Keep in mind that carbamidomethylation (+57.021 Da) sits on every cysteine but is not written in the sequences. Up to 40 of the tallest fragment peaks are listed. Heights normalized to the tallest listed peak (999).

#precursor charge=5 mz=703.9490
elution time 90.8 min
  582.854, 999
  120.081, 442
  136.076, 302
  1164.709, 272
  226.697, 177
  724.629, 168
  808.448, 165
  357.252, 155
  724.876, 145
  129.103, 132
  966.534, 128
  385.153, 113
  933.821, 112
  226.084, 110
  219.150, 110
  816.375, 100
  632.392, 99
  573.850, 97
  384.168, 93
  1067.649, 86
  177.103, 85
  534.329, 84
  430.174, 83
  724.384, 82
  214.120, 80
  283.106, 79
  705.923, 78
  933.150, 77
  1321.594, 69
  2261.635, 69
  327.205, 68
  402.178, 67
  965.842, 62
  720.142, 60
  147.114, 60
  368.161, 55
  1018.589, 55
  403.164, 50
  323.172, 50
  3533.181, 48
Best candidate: ENGFSSPPQIKDEPEDDGYFVPPKEDIKPLK - 60%
Observed mass: 3514.709 Da
Matched peaks:
m/z 582.854: y10++
m/z 120.081: immonium F
m/z 136.076: immonium Y
m/z 1164.709: y10
m/z 357.252: y3
m/z 129.103: y1-H2O
m/z 226.084: b2-H2O
m/z 632.392: y11++
m/z 573.850: y10-H2O++
m/z 1067.649: y9
m/z 534.329: y9++
m/z 430.174: b4-H2O
m/z 283.106: b3-H2O
m/z 705.923: y12++
m/z 933.150: y24+++
m/z 147.114: y1
m/z 368.161: int GYF
m/z 323.172: int PPQ

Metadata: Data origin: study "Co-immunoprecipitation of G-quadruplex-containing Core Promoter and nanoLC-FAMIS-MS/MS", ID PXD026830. The sample is from Homo sapiens. Recorded for this sample: strain: HEK293T; material: nuclear extract; extract: pull-down with biotinylated G4-containing core promoter DNA; treatment: vehicle (DMSO). Proteins were digested with trypsin. The mass spectrometer used was Orbitrap Exploris 480, with HCD as the fragmentation method.